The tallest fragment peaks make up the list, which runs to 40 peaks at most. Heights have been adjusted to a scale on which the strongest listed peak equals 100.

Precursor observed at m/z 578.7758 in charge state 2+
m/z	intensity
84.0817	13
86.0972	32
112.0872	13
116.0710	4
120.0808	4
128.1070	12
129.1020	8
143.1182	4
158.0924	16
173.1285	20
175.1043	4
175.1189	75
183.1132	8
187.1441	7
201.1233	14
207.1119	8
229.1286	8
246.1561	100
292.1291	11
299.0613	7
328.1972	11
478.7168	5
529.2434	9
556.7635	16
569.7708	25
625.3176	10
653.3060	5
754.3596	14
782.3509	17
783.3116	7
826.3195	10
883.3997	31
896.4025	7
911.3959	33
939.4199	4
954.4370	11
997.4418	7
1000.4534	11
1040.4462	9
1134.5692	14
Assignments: 86.0972 (L/I immonium); 112.0872 (R-NH3 immonium); 158.0924 (y1-NH3); 173.1285 (a2); 175.1189 (y1); 183.1132 (b2-H2O); 201.1233 (b2); 229.1286 (y2-NH3); 246.1561 (y2); 478.7168 (y8^2); 529.2434 (y9^2); 569.7708 (precursor-H2O^2); 625.3176 (a6); 653.3060 (b6); 754.3596 (a7); 782.3509 (b7); 826.3195 (y7-NH3); 883.3997 (a8); 911.3959 (b8); 1040.4462 (y9-NH3)
Interpretation: VTLTSEEEAR + a sodium ion in place of a proton (+21.982 Da) (site open)
ID confidence: fairly high, 90%

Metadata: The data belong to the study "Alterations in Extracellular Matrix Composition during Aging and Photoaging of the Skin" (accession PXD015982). The sample under study is from Homo sapiens. Sample details: material: skin, forearm (sun-exposed); extract: cellular fraction (NaCl/CHAPS). For digestion, trypsin was used. Spectrometer: LTQ Orbitrap Velos.